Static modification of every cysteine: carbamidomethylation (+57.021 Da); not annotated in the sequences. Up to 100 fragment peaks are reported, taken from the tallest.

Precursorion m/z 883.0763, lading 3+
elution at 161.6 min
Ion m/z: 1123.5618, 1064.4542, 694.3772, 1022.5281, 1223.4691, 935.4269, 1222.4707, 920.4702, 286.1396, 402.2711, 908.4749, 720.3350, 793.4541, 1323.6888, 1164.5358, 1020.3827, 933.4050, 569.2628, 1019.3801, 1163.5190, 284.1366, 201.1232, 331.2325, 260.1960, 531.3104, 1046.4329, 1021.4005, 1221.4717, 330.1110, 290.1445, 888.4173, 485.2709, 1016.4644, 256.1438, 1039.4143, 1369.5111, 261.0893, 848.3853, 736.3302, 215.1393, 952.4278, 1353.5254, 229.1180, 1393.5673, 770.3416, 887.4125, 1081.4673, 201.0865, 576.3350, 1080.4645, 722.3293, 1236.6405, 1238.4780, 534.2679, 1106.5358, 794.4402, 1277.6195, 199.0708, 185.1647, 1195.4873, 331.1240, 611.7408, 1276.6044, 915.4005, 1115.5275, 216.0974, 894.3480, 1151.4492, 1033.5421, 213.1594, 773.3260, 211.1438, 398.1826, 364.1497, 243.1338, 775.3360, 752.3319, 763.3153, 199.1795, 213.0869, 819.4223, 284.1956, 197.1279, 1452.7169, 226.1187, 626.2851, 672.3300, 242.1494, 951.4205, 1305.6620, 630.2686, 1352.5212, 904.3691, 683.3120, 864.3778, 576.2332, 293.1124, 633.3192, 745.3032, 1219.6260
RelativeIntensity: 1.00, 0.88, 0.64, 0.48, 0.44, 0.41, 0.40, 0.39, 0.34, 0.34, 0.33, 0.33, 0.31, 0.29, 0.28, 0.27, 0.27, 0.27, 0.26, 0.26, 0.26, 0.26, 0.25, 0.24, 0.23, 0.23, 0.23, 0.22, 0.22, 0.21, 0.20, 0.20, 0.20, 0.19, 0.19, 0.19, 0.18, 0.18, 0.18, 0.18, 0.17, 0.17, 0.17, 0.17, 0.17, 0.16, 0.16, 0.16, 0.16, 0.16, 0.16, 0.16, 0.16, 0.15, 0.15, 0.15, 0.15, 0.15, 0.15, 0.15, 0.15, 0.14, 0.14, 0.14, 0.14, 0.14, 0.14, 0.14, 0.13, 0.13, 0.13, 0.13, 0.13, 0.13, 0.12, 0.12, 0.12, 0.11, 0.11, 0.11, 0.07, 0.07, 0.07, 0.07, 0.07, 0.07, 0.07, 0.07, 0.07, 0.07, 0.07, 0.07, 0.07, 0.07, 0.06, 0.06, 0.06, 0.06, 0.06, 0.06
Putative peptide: VADPWGGSYMMESLTNDVYEAALK
Posterior probability: 99%
Mods: none
Chemical formula: C117H175N27O39S2
Monoisotopic mass: 2646.1982 Da
Protein match: Methylmalonyl-CoA mutase, mitochondrial (Mmut, P16332)
Taxon: Mus musculus
Peaks accounted for: 1123.5618 [y10]; 1064.4542 [b10]; 694.3772 [y6]; 1022.5281 [y9]; 286.1396 [b3]; 402.2711 [y4]; 908.4749 [y8]; 793.4541 [y7]; 1323.6888 [y12]; 933.4050 [b9]; 569.2628 [b5]; 331.2325 [y3]; 260.1960 [y2]; 531.3104 [y5]; 1046.4329 [b10-H2O]; 1393.5673 [b13-H2O]; 770.3416 [b8]; 1236.6405 [y11]; 1106.5358 [y10-NH3]; 1195.4873 [b11]; 331.1240 [internal-TND]; 915.4005 [b9-H2O]; 398.1826 [internal-PWGG]; 364.1497 [internal-YEA]; 752.3319 [b8-H2O]; 1452.7169 [y13]; 626.2851 [b6]; 1305.6620 [y12-H2O]; 683.3120 [b7]; 1219.6260 [y11-NH3]
Probably co-isolated: ELHDMFMDM(ox)AMLVESQGEMIDR, 3+, precursor 882.04. Ions: 243.1338 [b2]; 290.1445 [y2]; 534.2679 [y4]; 720.3350 [y6]; 773.3260 [b6]; 848.3853 [y7]; 904.3691 [b7]; 935.4269 [y8]

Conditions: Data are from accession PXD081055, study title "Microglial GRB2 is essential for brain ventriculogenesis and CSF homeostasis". Organism of origin: Mus musculus. Sample conditions: material: whole brain; genotype: microglia-specific Grb2 knockout (Cx3cr1-Cre Grb2 fl/fl); health: hydrocephalus. Cleavage enzyme: trypsin. Instrument used: Q Exactive Plus. Fragmentation used: HCD.